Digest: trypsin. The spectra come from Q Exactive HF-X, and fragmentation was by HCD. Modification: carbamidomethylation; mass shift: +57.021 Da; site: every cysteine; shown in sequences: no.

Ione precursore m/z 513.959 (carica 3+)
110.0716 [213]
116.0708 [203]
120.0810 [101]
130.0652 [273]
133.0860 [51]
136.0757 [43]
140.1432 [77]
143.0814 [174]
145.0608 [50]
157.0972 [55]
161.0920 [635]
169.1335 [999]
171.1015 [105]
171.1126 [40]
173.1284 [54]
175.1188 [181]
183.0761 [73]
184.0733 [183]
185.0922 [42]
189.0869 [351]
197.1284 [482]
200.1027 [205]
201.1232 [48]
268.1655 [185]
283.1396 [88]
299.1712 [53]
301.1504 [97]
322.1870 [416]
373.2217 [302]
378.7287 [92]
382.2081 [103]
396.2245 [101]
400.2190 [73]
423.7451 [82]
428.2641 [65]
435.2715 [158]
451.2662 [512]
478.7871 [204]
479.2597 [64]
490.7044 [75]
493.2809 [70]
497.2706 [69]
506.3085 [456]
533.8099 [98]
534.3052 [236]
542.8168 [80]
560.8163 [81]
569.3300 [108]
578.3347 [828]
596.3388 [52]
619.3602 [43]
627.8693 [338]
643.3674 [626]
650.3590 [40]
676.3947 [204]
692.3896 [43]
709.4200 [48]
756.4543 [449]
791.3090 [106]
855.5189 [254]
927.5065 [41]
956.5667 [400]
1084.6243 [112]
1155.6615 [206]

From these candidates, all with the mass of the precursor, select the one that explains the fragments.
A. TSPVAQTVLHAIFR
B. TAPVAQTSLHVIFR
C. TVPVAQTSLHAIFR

Answer: A
Matched b and y ions by option: 18 for A, 3 for B and 9 for C.

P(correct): 0.99
Marked peaks:
175.1188  y1 +R
322.1870  y2 +F
435.2715  y3 +I
506.3085  y4 +A
643.3674  y5 +H
756.4543  y6 +L
378.7287  y6²⁺
855.5189  y7 +V
428.2641  y7²⁺
956.5667  y8 +T
478.7871  y8²⁺
1084.6243  y9 +Q
542.8168  y9²⁺
1155.6615  y10 +A
578.3347  y10²⁺
627.8693  y11²⁺ +V
676.3947  y12²⁺ +P
451.2662  y12³⁺
189.0869  b2 +TS
533.8099  y9-H2O²⁺
534.3052  y9-NH3²⁺
569.3300  y10-H2O²⁺
619.3602  y11-NH3²⁺
161.0920  a2
157.0972  internal SP-CO
169.1335  internal PV-CO
171.1126  internal VA
173.1284  internal TV-CO
185.0922  internal SP
197.1284  internal PV
200.1027  internal AQ
201.1232  internal TV
268.1655  internal PVA
283.1396  internal AQT-H2O
299.1712  internal VAQ
301.1504  internal AQT
396.2245  internal PVAQ
400.2190  internal VAQT
497.2706  internal PVAQT
596.3388  internal PVAQTV
110.0716  Imm-H
120.0810  Imm-F